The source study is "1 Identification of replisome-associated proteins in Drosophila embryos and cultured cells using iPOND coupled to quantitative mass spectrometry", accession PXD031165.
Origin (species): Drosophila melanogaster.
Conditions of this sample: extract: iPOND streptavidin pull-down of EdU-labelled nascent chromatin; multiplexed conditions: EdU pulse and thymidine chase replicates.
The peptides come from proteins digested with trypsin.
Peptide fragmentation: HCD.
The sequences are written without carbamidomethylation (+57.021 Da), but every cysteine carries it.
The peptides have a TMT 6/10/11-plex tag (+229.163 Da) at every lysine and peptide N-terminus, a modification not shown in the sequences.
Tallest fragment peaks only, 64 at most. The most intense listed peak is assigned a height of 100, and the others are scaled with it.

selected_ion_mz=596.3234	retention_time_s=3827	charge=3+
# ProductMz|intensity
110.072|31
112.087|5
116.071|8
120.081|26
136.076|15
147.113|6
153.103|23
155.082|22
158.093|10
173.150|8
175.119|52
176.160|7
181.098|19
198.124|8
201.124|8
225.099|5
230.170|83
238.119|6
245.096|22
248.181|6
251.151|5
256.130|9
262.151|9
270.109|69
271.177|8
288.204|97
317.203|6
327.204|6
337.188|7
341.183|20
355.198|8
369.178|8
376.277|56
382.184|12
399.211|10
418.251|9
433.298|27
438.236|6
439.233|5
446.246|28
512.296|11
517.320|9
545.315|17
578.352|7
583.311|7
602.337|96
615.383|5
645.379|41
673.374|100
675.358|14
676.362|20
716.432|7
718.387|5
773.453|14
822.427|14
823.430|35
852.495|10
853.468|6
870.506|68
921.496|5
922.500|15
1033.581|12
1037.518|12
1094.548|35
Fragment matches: 175.119 = y1 +R | 288.204 = y2 +I | 615.383 = y5 +VID | 716.432 = y6 +T | 773.453 = y7 +G | 870.506 = y8 +P | 317.203 = b1 +S | 446.246 = b2 +E | 545.315 = b3 +V | 602.337 = b4 +G | 673.374 = b5 +A | 158.093 = y1-NH3 | 271.177 = y2-NH3 | 852.495 = y8-H2O | 853.468 = b7-CH4SO | 418.251 = a2 | 517.320 = a3 | 645.379 = a5 | 155.082 = PG internal | 201.124 = TV internal | 238.119 = PGT-H2O internal | 245.096 = PM[Oxidation] internal | 256.130 = PGT internal | 355.198 = PGTV internal | 583.311 = PGTVID internal | 112.087 = Imm-R-NH3 | 230.170 = tag ion
Shortlist:
  SEVGAPM[Oxidation]PGTVIDIR (confident)
Calculated monoisotopic mass: 1785.9498 Da
Error: -0.8 ppm
Intensity explained: 56%
Bond coverage: 11 of 14
Measured neutral mass: 1785.948 Da
Stretches of unproven order: P6-M7, V11-D13